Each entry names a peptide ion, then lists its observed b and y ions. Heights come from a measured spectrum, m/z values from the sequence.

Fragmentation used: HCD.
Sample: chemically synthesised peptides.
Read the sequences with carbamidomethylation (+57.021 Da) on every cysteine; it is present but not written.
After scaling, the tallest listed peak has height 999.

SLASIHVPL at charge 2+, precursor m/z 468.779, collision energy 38
201.123 / 999 = b2,
229.155 / 948 = y2,
272.160 / 102 = b3,
328.223 / 77 = y3,
359.193 / 51 = b4,
609.336 / 77 = b6

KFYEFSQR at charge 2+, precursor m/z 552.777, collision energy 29
175.119 / 60 = y1,
276.171 / 100 = b2,
303.178 / 20 = y2,
390.210 / 60 = y3,
439.234 / 30 = b3,
537.278 / 210 = y4,
568.277 / 20 = b4,
666.321 / 250 = y5,
715.345 / 20 = b5,
829.384 / 999 = y6,
976.452 / 869 = y7

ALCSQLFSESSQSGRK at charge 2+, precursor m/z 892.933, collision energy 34
147.113 / 60 = y1,
185.128 / 150 = b2,
345.159 / 330 = b3,
360.235 / 60 = y3,
432.191 / 60 = b4,
447.267 / 110 = y4,
560.250 / 140 = b5,
575.326 / 50 = y5,
613.312 / 30 = y11++,
662.358 / 110 = y6,
673.334 / 70 = b6,
720.857 / 40 = y13++,
749.390 / 460 = y7,
800.873 / 150 = y14++,
857.415 / 20 = y15++,
878.433 / 190 = y8,
965.465 / 779 = y9,
1112.533 / 999 = y10,
1225.617 / 589 = y11,
1353.676 / 190 = y12,
1440.708 / 340 = y13,
1600.738 / 120 = y14

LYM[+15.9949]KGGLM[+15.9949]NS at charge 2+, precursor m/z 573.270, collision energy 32
220.093 / 747 = y2,
277.155 / 978 = b2,
367.128 / 347 = y3,
666.328 / 284 = b6,
722.350 / 641 = y7,
779.412 / 368 = b7,
869.386 / 999 = y8,
1032.449 / 263 = y9

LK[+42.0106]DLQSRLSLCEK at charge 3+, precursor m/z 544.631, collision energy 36
147.113 / 200 = y1,
276.155 / 110 = y2,
284.197 / 110 = b2,
399.224 / 140 = b3,
436.186 / 160 = y3,
496.763 / 30 = y8++,
542.311 / 30 = b9++,
549.270 / 40 = y4,
560.793 / 110 = y9++,
617.335 / 420 = y10++,
636.302 / 80 = y5,
674.848 / 999 = y11++,
749.386 / 30 = y6,
759.901 / 719 = y12++,
883.500 / 40 = b7,
992.519 / 130 = y8,
1083.616 / 80 = b9,
1120.578 / 80 = y9

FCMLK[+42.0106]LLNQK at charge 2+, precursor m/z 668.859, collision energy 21
147.113 / 100 = y1,
275.171 / 160 = y2,
308.106 / 949 = b2,
389.214 / 999 = y3,
439.147 / 400 = b3,
502.298 / 390 = y4,
515.310 / 110 = y8++,
552.231 / 230 = b4,
595.325 / 320 = y9++,
615.382 / 579 = y5,
722.336 / 330 = b5,
785.488 / 539 = y6,
835.420 / 290 = b6,
898.572 / 400 = y7,
948.505 / 440 = b7,
1029.613 / 839 = y8,
1062.547 / 70 = b8,
1189.643 / 20 = y9,
1190.606 / 80 = b9